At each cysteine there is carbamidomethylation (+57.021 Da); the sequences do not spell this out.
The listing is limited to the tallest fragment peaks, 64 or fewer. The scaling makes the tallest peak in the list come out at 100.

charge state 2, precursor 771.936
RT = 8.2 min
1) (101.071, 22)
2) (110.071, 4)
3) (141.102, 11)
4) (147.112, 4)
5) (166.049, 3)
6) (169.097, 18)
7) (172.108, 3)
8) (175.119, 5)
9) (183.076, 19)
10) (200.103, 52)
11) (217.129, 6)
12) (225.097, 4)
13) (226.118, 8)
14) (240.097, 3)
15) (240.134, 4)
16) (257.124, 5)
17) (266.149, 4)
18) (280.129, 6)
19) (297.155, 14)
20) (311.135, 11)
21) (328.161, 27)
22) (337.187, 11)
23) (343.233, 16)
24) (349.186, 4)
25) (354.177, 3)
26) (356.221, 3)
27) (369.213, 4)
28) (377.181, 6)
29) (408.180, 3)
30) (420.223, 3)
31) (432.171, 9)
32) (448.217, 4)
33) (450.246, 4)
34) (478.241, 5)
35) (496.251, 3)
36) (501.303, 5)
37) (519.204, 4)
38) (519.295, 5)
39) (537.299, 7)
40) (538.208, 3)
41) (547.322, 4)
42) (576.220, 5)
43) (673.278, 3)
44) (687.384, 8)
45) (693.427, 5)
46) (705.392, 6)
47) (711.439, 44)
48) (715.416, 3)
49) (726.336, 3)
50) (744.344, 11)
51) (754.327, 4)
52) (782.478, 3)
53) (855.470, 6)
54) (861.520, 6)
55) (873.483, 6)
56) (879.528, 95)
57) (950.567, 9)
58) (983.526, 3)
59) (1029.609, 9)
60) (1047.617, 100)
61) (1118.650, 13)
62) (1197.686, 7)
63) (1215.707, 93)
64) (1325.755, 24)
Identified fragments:
147.112 → y1
343.233 → y3
501.303 → y5
711.439 → y7
782.478 → y8
879.528 → y9
950.567 → y10
1047.617 → y11
1118.650 → y12
1215.707 → y13
200.103 → b2
328.161 → b3
496.251 → b5
693.427 → y7-H2O
861.520 → y9-H2O
1029.609 → y11-H2O
1197.686 → y13-H2O
1325.755 → y14-H2O
183.076 → b2-NH3
311.135 → b3-NH3
478.241 → b5-H2O
172.108 → a2
141.102 → int(PA-CO)
169.097 → int(PA)
226.118 → int(QP)
240.134 → int(APA)
257.124 → int(QQ)
266.149 → int(PAP)
297.155 → int(QPA)
337.187 → int(PAPA)
354.177 → int(QQP)
369.213 → int(PLGT)
537.299 → int(PAPLGT)
547.322 → int(PAPAPL)
101.071 → imm. Q
What it could be:
1. AQQPAPAPAPLGTPVK (confidence 0.99)
Molecular formula: C70H115N19O20
Bonds covered: 11 of 15
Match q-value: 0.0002
Observed mass: 1541.857 Da
Stretches of unproven order: A1-Q2, P10-L11, G12-T13, P14-V15

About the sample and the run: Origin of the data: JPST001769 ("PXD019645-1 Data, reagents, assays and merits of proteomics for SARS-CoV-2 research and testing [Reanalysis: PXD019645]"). The data also served to build spectral libraries for DIA and PRM assays of SARS-CoV-2 proteins. For digestion, trypsin was used. Note that the instrument was Orbitrap Fusion Lumos.